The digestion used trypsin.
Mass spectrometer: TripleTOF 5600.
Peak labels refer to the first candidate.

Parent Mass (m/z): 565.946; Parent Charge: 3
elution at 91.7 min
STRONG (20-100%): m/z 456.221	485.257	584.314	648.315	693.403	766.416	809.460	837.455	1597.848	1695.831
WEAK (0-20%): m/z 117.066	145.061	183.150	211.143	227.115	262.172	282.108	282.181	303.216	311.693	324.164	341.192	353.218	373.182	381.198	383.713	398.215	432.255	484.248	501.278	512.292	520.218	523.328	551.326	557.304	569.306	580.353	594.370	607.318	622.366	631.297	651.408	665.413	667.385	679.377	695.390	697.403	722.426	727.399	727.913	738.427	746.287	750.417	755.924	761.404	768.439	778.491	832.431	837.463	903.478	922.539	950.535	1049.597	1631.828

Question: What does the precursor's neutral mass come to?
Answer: By the relation M = (m/z − 1.00728) × 3, M is 1694.816 Da.

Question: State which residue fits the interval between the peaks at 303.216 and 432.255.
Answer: The step is 129.039; glutamate (E) has residue mass 129.043 and matches it.

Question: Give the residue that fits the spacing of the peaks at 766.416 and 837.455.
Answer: That is a gap of 71.039, so it matches alanine (A) (residue mass 71.037).

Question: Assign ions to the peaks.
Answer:
1695.831  p
837.455  b9
648.315  y5-H3PO4
809.460  a9
766.416  b8
695.390  b7
738.427  a8
622.366  internal PSRPLA
501.278  y4-H3PO4
381.198  y6-H3PO4++
761.404  y6-H3PO4
341.192  internal PSR
667.385  a7
303.216  y2
727.399  y13-H3PO4++
551.326  internal PSRPL
557.304  y10-H3PO4++
922.539  a10
950.535  b10
398.215  internal GPSR
432.255  y3
353.218  internal PLAA
383.713  b8++
746.287  y5
832.431  y7-H3PO4
282.181  internal PLA
117.066  a2
903.478  y8-H3PO4
145.061  b2

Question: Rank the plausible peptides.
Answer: SGPSRPLAAIM[Oxidation]S[Phospho]ERK (high, 99%)

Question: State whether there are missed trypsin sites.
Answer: The count is 1, after R14.

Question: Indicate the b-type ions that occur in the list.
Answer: b2, b7, b8, b9 and b10.

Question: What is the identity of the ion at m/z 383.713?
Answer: For m/z 383.713, the assignment is b8++: the first 8 residues (SGPSRPLA), charge 2+.